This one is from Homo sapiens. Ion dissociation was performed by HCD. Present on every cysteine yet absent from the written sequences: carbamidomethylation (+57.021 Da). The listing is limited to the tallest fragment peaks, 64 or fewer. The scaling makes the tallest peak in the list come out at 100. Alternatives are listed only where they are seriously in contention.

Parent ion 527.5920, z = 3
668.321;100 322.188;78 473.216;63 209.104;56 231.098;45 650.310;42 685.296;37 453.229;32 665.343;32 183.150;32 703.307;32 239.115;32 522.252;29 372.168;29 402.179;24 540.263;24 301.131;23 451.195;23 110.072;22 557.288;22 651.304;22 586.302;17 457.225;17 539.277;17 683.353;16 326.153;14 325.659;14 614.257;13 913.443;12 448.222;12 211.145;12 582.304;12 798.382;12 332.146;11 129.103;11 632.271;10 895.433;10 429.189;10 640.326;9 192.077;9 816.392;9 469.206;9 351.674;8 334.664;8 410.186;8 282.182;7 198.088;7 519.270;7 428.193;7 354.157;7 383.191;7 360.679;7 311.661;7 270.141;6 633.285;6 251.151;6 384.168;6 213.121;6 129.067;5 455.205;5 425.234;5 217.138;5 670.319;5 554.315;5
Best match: AHLMSQPLAYHTPD, 99%
Modifications: none; Calculated mass: 1579.7453 Da; Share of listed intensity explained: 80%; Organism: Homo sapiens
Assignments: b6 = 668.321, b3 = 322.188, internal AYHT = 473.216, b2 = 209.104, y2 = 231.098, b6-H2O = 650.310, y6-H2O = 685.296, b4 = 453.229, internal PL-CO = 183.150, y6 = 703.307, internal HT = 239.115, b5-H2O = 522.252, internal AYH = 372.168, internal YHT = 402.179, b5 = 540.263, internal YH = 301.131, y4-H2O = 451.195, H immonium = 110.072, y8++ = 457.225, internal PLAYHT = 683.353, b6-NH3++ = 326.153, b6-H2O++ = 325.659, y5-H2O = 614.257, y8 = 913.443, y8-H2O++ = 448.222, internal PL = 211.145, internal PLAYH = 582.304, y7-H2O = 798.382, y3 = 332.146, y5 = 632.271, y8-H2O = 895.433, a6 = 640.326, y7 = 816.392, y4 = 469.206, b6++ = 334.664, internal PLA = 282.182, b7++ = 383.191, internal HL = 251.151, internal YHT-H2O = 384.168, a4 = 425.234